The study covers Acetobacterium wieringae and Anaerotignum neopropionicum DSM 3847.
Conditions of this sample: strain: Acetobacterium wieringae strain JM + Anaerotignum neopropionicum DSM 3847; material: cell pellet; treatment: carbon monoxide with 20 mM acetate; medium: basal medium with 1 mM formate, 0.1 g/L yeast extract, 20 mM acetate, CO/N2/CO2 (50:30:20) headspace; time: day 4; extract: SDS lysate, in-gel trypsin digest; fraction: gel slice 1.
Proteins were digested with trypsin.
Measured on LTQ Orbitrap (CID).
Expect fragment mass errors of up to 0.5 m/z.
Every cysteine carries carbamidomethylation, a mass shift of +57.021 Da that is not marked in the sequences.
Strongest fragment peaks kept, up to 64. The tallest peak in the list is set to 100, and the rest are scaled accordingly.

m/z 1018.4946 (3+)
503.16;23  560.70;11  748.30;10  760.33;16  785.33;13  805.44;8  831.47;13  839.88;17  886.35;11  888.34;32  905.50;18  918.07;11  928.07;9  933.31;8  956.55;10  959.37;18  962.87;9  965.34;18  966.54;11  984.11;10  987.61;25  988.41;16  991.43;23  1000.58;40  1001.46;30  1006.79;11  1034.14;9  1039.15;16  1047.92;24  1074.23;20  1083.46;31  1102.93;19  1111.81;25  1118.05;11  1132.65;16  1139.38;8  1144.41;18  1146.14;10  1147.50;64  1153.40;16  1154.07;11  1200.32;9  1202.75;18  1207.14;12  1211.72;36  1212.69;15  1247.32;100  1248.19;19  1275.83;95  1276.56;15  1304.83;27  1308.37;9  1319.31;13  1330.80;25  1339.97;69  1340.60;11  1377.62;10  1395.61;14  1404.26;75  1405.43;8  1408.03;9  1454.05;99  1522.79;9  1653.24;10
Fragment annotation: b30++ (1454.05) | b26++ (1275.83) | b28++ (1339.97) | b23++ (1147.50) | b24++ (1211.72) | y10+ (888.34) | b21++ (1083.46) | b27++ (1304.83) | b20++ (1047.92) | y5+ (503.16) | y11+ (959.37) | b20-H2O++ (1039.15) | y25++ (1153.40) | y8+ (760.33) | b29-H2O++ (1395.61) | y9+ (831.47) | y28++ (1377.62) | b6+ (748.30) | b18++ (962.87) | b14+ (1522.79)
Peptide candidates:
1) VSIVYWSGTGNTQEMAEAVAAGAEAGGAEVK 0.90
Formula: C131H205N35O47S
Calculated monoisotopic mass: 3052.4448 Da
Precursor mass error: +5.6 ppm
Explained intensity: 44%
Bond coverage: 13 of 30
Observed mass: 3052.462 Da